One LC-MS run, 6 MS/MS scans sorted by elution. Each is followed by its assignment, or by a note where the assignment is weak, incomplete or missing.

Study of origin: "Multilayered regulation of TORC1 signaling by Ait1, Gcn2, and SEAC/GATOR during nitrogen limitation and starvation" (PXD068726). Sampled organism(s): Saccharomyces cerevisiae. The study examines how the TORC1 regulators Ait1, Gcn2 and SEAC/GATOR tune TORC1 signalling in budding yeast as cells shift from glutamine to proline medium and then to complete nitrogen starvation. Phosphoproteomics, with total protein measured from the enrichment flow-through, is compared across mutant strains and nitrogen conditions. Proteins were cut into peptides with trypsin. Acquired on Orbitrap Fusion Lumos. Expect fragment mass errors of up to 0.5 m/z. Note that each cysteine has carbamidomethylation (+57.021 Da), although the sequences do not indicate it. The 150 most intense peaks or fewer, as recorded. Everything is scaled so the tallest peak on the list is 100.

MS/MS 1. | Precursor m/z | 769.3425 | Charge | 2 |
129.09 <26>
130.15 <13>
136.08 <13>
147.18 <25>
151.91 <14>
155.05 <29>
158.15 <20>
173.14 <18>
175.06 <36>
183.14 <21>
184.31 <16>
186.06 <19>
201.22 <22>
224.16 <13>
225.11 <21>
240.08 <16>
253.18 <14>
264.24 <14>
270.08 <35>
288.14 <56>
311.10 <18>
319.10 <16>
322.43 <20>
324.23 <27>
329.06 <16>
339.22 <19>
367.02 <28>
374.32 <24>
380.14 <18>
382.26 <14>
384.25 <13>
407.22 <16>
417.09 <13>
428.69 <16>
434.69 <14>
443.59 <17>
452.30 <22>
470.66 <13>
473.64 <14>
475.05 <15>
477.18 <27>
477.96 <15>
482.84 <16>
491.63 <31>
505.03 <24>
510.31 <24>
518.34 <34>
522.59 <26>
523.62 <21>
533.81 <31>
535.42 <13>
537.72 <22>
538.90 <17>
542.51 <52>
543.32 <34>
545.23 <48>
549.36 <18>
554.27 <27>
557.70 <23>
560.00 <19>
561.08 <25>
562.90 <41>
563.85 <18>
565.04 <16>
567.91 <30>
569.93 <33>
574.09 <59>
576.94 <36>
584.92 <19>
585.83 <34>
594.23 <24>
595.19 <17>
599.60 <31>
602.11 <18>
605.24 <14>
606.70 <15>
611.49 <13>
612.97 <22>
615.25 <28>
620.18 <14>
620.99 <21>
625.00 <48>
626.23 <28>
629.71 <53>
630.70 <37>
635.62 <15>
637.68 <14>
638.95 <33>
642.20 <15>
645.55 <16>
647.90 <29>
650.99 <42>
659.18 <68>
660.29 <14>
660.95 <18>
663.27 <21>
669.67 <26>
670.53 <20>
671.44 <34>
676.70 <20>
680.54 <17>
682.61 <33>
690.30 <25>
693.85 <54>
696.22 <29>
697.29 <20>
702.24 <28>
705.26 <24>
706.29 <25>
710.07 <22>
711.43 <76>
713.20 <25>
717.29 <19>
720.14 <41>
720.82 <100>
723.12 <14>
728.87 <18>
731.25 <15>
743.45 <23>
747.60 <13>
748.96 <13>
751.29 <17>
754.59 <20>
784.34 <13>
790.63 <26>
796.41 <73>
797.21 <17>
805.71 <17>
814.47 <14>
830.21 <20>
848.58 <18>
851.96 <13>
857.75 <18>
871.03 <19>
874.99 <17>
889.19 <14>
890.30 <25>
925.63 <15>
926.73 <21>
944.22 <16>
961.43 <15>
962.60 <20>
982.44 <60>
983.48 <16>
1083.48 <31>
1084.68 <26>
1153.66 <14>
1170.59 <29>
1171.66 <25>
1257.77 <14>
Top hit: SLS[Phospho]STGEHNQELR
Match confidence: likely, 65%
Runners-up: S[Phospho]LSSTGEHNQELR (long shot, 30%)
The doubt is over which residue is modified.
Precursor neutral mass: 1536.670 Da
Fragment matches, taking the likeliest candidate:
a2	173.14
y1	175.06
b2-H2O	183.14
b2	201.22
b3-H3PO4	270.08
y2	288.14
y8^2	491.63
y9^2	542.51
y4	545.23
b11-H3PO4^2	576.94
y10^2	585.83
y5	659.18
y5+i	660.29
parent-H3PO4^2	720.82
y6	796.41
y8	982.44
y8+i	983.48
y9	1083.48
y10	1170.59
y10+i	1171.66

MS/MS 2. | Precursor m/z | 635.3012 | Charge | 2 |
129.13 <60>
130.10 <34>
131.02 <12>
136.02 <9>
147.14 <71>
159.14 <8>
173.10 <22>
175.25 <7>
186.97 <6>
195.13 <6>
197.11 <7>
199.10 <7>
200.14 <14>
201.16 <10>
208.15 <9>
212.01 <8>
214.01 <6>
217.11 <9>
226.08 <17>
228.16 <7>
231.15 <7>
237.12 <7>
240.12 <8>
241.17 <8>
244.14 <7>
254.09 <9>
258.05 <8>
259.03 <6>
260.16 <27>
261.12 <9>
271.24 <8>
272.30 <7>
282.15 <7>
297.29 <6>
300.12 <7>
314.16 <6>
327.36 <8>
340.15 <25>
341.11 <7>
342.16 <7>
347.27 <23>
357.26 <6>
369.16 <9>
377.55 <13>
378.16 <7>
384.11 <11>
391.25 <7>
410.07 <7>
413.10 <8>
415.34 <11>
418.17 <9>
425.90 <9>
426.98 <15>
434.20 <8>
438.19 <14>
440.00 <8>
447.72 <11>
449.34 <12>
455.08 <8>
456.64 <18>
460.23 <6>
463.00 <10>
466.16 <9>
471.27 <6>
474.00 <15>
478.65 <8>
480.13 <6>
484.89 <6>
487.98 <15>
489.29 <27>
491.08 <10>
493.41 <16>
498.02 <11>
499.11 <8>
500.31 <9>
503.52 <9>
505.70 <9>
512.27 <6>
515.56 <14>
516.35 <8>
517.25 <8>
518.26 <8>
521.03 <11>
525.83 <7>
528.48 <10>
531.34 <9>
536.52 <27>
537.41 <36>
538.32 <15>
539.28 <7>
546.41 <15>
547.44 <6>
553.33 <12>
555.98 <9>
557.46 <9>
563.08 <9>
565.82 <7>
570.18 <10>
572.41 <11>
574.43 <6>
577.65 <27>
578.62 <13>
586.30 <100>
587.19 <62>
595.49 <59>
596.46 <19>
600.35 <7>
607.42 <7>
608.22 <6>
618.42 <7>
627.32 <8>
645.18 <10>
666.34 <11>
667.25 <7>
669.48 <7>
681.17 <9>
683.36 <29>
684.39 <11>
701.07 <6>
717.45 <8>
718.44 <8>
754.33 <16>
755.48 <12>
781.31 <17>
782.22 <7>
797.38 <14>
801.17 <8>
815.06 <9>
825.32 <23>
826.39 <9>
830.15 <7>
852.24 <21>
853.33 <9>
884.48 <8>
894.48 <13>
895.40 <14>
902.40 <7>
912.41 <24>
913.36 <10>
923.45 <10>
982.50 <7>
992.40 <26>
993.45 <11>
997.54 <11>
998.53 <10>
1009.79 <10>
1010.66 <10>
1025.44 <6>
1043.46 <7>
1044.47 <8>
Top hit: RNS[Phospho]DLDAASIK
Match confidence: near certain, 99%
Runners-up: nothing close
Mods: phosphorylation on S3
Molecular formula: C48H85N16O22P
Precursor mass error: +9.2 ppm
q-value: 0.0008
Precursor neutral mass: 1268.588 Da
Fragment matches:
a1	129.13
y1	147.14
b2-NH3	254.09
y2	260.16
b2	271.24
b3-H3PO4	340.15
y3	347.27
a3	410.07
y4	418.17
b3	438.19
b4-H3PO4	455.08
y5-H2O	471.27
y5	489.29
parent-H3PO4^2	586.30
b5	666.34
b6-H3PO4	683.36
b6-H3PO4+i	684.39
y7	717.45
b7-H3PO4	754.33
b6	781.31
b6+i	782.22
b8-H3PO4	825.32
b8-H3PO4+i	826.39
b7	852.24
b7+i	853.33
b9-H3PO4	912.41
b9-H3PO4+i	913.36
b8	923.45
b9-H2O	992.40
b9-H2O+i	993.45
b10-H3PO4	1025.44

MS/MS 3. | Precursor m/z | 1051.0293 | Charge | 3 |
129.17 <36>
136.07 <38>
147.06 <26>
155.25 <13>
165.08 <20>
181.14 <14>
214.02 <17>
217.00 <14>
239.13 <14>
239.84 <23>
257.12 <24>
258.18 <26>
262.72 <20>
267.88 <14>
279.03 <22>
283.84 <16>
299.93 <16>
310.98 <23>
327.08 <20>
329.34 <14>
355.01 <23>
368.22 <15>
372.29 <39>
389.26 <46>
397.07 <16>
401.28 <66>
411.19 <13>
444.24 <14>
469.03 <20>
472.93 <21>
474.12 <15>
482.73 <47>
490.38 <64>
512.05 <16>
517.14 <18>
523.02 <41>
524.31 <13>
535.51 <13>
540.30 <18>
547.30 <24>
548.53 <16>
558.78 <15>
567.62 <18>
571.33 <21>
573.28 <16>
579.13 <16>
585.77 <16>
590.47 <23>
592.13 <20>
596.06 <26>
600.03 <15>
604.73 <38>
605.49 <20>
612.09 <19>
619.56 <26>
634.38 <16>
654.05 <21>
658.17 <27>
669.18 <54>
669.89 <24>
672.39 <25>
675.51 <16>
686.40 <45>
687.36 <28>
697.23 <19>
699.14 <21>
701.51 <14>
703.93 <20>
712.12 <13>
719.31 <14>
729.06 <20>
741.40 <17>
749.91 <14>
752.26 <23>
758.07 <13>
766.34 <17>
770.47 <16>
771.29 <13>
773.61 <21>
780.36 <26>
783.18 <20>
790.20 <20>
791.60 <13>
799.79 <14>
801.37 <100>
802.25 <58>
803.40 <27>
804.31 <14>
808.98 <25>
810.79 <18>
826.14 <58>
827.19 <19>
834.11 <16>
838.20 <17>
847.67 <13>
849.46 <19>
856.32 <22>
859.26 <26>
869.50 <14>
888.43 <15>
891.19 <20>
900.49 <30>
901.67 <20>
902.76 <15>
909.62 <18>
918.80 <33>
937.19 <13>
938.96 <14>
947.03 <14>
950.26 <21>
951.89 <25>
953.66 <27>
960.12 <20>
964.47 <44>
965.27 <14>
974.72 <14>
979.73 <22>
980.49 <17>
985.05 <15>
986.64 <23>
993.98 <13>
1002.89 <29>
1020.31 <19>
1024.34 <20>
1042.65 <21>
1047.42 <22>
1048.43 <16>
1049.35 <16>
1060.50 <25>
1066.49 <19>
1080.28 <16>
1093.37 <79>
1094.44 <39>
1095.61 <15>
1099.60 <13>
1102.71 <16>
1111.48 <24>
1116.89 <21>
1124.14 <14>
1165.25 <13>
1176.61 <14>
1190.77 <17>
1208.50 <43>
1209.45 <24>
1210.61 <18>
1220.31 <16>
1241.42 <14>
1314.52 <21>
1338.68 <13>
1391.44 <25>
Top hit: DGRGHYDYEDEES[Phospho]DEEES[Phospho]DDETNQK
Match confidence: near certain, 99%
Runners-up: nothing close
Mods: phosphorylation on S13 and phosphorylation on S18
Molecular formula: C118H169N33O65P2
Precursor mass error: +8.0 ppm
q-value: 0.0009
Precursor neutral mass: 3150.066 Da
Fragment matches:
y1-H2O	129.17
immonium Y	136.07
y1	147.06
b3^2	165.08
y2-NH3	258.18
y3	389.26
b7^2	401.28
b8^2	482.73
y4	490.38
b9^2	547.30
b10^2	604.73
b6	686.40
b7	801.37
b7+i	802.25
b14-H3PO4^2	826.14
y7	849.46
b8	964.47
y9-H3PO4	1047.42
y9-H3PO4+i	1048.43
b9	1093.37
b10	1208.50

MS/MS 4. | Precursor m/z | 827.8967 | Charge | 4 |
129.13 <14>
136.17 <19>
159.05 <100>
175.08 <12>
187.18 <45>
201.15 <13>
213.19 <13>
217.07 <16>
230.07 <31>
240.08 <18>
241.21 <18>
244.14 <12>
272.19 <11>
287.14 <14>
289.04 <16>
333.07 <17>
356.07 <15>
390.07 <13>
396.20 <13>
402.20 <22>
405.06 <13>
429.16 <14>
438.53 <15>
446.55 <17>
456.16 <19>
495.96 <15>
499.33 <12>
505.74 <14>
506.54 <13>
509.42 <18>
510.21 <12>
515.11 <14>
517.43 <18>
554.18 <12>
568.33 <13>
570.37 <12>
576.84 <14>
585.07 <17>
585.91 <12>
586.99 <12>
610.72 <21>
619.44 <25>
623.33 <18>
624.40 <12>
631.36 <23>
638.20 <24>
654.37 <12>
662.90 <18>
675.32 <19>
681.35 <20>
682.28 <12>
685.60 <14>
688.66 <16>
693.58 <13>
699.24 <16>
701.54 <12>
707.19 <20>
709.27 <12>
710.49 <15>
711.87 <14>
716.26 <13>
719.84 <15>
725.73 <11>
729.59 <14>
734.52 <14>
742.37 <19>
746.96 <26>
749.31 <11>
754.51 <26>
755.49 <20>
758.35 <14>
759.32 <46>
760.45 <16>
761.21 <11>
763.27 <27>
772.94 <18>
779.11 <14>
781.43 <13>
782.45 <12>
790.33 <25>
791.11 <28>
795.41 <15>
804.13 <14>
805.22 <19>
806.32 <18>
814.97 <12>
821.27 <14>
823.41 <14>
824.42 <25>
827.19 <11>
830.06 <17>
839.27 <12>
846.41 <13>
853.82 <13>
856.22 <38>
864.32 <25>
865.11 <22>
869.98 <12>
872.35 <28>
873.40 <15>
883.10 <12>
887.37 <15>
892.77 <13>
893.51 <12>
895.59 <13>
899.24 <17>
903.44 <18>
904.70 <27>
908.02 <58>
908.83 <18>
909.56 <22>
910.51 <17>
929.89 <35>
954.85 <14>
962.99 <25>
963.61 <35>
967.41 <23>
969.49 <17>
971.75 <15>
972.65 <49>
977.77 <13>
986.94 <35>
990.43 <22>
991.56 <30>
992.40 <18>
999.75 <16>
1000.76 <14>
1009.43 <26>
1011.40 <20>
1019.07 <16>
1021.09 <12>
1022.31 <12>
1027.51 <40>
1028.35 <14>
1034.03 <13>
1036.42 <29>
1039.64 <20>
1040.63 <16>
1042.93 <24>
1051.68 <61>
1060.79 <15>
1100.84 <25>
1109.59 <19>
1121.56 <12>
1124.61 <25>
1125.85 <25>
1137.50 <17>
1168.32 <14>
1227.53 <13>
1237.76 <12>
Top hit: RGLS[Phospho]INSLSETQQSAMNSSLDHLQNDLNR
Match confidence: very likely, 95%
Runners-up: nothing close
Mods: phosphorylation on S4
Molecular formula: C130H219N44O53PS
Precursor mass error: +9.8 ppm
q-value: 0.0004
Precursor neutral mass: 3307.558 Da
Fragment matches:
y1	175.08
y2	289.04
b4-H3PO4	396.20
y3	402.20
b6-H3PO4	623.33
y5	631.36
y6	759.32
y6+i	760.45
y15^2	864.32
y7	872.35
y7+i	873.40
y16^2	908.02
y8	1009.43
b19^2 or y18^2	1036.42
y28^3	1051.68
y9	1124.61
b10	1137.50

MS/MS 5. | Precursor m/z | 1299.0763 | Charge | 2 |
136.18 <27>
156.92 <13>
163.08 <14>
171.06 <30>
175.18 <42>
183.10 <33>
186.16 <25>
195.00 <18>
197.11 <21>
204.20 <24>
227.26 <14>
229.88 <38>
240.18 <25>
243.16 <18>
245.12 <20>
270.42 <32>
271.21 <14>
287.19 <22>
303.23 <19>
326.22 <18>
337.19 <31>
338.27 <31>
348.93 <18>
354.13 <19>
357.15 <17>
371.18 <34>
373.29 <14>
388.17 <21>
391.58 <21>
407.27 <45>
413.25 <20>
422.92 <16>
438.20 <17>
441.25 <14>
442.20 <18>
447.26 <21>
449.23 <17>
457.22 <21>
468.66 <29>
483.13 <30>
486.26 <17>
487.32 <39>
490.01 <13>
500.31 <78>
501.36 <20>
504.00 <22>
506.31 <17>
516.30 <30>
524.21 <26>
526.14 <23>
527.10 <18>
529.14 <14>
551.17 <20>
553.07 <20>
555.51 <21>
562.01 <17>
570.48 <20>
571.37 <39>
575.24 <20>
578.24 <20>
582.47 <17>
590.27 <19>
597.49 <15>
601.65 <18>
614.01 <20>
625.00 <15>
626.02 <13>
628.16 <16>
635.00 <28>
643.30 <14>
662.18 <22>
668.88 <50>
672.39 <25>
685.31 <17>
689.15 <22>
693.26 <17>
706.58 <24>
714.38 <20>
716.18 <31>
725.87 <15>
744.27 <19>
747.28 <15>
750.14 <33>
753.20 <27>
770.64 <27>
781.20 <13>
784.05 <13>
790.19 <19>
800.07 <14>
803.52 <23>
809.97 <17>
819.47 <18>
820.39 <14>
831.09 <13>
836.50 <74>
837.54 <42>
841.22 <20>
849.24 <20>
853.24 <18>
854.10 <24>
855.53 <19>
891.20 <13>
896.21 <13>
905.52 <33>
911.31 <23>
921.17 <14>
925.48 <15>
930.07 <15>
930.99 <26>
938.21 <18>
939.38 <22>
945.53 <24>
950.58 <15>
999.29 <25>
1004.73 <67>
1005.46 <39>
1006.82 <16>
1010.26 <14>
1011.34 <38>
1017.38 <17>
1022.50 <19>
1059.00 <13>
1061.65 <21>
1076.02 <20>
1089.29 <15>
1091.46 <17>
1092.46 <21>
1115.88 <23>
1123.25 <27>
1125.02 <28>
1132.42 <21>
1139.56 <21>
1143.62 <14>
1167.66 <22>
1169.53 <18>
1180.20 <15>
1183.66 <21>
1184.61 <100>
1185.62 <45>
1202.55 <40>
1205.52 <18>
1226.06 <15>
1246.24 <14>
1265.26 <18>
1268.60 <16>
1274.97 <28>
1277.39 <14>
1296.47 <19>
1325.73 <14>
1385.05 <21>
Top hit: AVVEGFDET[Phospho]S[Phospho]AEPTPAPAPAPVER
Match confidence: likely, 70%
Runners-up: AVVEGFDETS[Phospho]AEPT[Phospho]PAPAPAPVER (long shot, 10%); AVVEGFDET[Phospho]SAEPT[Phospho]PAPAPAPVER (long shot, 5%)
The doubt is over which residue is modified.
Precursor neutral mass: 2596.138 Da
Fragment matches, taking the likeliest candidate:
b2	171.06
y1	175.18
b3	270.42
b5-H2O	438.20
y4	500.31
y4+i	501.36
y5	571.37
a8 or y8-NH3	819.47
y8	836.50
y8+i	837.54
y10	1004.73
y12	1202.55

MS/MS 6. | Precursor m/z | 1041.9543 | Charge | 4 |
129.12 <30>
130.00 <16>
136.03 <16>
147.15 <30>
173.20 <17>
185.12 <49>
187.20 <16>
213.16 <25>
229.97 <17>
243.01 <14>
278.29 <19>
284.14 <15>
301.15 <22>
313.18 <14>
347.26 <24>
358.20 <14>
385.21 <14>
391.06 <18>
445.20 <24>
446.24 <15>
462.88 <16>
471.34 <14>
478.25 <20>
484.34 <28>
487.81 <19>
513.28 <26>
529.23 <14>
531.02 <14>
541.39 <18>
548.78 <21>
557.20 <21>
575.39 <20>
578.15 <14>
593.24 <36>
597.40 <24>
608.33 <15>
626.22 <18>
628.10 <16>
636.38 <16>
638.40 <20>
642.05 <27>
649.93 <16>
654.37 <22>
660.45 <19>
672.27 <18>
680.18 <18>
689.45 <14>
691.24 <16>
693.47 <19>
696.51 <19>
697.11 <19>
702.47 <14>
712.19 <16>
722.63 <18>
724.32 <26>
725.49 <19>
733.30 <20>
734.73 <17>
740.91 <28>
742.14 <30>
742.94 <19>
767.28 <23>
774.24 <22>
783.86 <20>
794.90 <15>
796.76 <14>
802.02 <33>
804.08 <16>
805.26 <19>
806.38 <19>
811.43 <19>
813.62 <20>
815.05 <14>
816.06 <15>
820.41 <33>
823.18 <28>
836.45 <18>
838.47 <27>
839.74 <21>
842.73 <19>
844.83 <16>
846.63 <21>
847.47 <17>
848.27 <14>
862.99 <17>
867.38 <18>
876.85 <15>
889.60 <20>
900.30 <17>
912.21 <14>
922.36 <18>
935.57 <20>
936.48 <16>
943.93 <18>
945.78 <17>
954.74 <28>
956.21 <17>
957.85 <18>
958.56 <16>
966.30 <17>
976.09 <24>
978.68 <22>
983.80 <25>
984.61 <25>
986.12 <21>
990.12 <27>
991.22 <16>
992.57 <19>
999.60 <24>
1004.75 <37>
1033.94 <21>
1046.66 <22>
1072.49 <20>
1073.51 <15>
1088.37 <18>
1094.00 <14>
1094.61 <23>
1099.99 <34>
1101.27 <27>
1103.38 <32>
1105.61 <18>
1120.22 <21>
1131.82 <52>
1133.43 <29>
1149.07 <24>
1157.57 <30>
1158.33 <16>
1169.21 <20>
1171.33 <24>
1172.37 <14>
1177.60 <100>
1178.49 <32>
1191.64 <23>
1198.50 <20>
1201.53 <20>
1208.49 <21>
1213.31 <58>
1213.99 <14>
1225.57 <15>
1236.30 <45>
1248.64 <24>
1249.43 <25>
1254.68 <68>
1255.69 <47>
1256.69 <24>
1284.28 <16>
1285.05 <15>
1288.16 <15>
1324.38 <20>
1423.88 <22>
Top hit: VLSDS[Phospho]LKLPS[Phospho]PTLSAAAGVDDCDGEDHPTCQNCFTVK
Match confidence: toss-up, 40%
Runners-up: VLS[Phospho]DSLKLPS[Phospho]PTLSAAAGVDDCDGEDHPTCQNCFTVK (long shot, 25%); VLSDS[Phospho]LKLPSPTLS[Phospho]AAAGVDDCDGEDHPTCQNCFTVK (long shot, 10%); VLS[Phospho]DSLKLPSPTLS[Phospho]AAAGVDDCDGEDHPTCQNCFTVK (long shot, 5%); none of these (long shot, 20%)
The doubt is over which residue is modified.
Precursor neutral mass: 4163.788 Da
Fragment matches, taking the likeliest candidate:
y1	147.15
a2	185.12
b2	213.16
y3	347.26
b5-H3PO4	484.34
b6-H3PO4	597.40
y5	654.37
b19^2 or y16^2	984.61
b29-H3PO4^3	1004.75
y19^2	1149.07
y9	1157.57
y20^2	1177.60
y21^2	1213.31
y22^2	1248.64
y10	1254.68
y10+i	1255.69
y23^2	1284.28